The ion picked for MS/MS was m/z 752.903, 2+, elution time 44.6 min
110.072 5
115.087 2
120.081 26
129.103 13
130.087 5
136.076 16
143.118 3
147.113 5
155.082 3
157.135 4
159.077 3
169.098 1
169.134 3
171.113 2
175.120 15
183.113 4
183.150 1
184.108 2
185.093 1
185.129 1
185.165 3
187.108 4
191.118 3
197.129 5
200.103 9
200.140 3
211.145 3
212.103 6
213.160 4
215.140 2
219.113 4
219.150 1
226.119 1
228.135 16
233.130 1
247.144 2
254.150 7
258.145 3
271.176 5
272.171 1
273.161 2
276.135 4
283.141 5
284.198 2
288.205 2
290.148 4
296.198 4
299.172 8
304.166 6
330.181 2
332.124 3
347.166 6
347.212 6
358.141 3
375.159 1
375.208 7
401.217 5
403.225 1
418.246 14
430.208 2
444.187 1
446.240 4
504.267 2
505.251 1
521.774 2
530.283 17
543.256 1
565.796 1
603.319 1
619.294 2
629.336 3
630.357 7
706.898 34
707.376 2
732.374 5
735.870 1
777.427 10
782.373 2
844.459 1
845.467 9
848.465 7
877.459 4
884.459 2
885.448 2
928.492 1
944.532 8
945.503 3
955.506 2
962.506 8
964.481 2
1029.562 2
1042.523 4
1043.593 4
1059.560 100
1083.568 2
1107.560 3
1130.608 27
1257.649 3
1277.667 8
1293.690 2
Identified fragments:
mz,ion
175.120,y1 +R
290.148,y2 +D
403.225,y3 +I
630.357,y5 +VQ
777.427,y6 +F
848.465,y7 +A
962.506,y8 +N
1059.560,y9 +P
530.283,y9^2
1130.608,y10 +A
565.796,y10^2
1277.667,y11 +F
228.135,b3 +AGV
375.208,b4 +F
446.240,b5 +A
1042.523,y9-17
521.774,y9-17^2
200.140,a3
418.246,a5
169.098,int(AP)
184.108,int(PN-28)
191.118,int(FA-28)
212.103,int(PN)
219.113,int(FA)
219.150,int(VF-28)
247.144,int(VF)
283.141,int(APN)
304.166,int(GVF)
430.208,int(FAPN)
120.081,imm(F)
Interpretation: AGVFAPNAFVQIDR - very high
Chemical formula: C69H105N19O19
Calculated monoisotopic mass: 1503.7834 Da
Intensity explained: 54%
Bonds covered: 10 of 13
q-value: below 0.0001

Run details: In terms of species, the sample is from Burkholderia sp. H5.7(2011). Sample details: strain: SRS-46; genome: SAMN08567954; material: cells; treatment: untreated (no uranium); dose: 0 µM uranium; time: 1 day; medium: 4 M medium with 0.04% yeast extract. The protease here was trypsin. Which instrument? Q Exactive.